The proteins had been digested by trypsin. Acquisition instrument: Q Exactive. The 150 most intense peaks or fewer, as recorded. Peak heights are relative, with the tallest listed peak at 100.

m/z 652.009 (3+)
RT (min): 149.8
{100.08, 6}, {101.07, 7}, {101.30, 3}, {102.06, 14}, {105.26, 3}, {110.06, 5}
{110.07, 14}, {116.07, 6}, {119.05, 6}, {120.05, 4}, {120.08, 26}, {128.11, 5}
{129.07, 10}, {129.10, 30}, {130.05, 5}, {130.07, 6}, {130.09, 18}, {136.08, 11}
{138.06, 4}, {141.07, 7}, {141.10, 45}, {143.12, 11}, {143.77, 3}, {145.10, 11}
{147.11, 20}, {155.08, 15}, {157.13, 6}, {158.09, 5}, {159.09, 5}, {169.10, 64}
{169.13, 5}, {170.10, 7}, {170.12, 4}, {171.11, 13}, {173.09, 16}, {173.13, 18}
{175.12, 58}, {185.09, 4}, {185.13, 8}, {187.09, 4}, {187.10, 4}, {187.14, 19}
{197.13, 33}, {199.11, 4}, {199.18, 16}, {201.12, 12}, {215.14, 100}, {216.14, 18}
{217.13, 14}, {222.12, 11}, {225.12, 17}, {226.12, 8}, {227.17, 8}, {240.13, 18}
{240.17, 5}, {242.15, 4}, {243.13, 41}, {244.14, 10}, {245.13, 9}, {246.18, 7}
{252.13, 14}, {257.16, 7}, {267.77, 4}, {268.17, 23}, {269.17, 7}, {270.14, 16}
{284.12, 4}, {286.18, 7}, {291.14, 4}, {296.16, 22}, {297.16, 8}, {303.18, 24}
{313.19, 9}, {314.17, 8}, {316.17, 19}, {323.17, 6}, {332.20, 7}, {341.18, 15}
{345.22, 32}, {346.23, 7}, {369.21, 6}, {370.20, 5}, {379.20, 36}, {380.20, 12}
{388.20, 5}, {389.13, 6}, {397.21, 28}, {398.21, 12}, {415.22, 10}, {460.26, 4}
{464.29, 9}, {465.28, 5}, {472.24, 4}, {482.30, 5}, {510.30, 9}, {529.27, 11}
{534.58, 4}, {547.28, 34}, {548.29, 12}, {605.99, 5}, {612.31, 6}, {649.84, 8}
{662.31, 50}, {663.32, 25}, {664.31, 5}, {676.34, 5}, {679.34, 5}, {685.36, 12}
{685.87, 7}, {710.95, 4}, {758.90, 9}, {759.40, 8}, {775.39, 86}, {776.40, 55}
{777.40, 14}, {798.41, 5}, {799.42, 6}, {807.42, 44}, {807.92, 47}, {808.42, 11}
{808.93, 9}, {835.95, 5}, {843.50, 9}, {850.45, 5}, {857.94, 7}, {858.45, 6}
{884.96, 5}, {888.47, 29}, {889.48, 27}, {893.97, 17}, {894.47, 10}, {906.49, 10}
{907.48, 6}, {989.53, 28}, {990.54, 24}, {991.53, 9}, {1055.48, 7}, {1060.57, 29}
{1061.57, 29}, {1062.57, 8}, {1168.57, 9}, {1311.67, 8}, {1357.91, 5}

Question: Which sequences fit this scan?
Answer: APATPFALIENGSRPEQR, probability 0.98

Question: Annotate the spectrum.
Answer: 101.07 (immonium Q), 102.06 (immonium E), 120.08 (immonium F), 141.10 (a2), 158.09 (y1-NH3), 169.10 (b2), 170.10 (b2 iso1), 175.12 (y1), 222.12 (b3-H2O), 240.13 (b3), 252.13 (int PAT-H2O), 270.14 (int PAT), 303.18 (y2), 313.19 (a4), 316.17 (int PFA), 323.17 (b4-H2O), 332.20 (int FAL), 341.18 (b4), 415.22 (y7++), 472.24 (y8++), 529.27 (y4), 649.84 (y11++), 758.90 (y13++), 759.40 (y13++ iso1), 798.41 (y14-H2O++), 807.42 (y14++), 807.92 (y14++ iso1), 808.42 (y14++ iso2), 857.94 (y15++), 858.45 (y15++ iso1), 884.96 (y16-NH3++), 1055.48 (y9-NH3), 1168.57 (y10-NH3)
Likely interfering peptide: ELATIIDSDAVR (2+, m/z 651.85): 243.13 (b2), 314.17 (b3), 345.22 (y3), 547.28 (y5), 662.31 (y6), 775.39 (y7), 888.47 (y8), 989.53 (y9), 1060.57 (y10)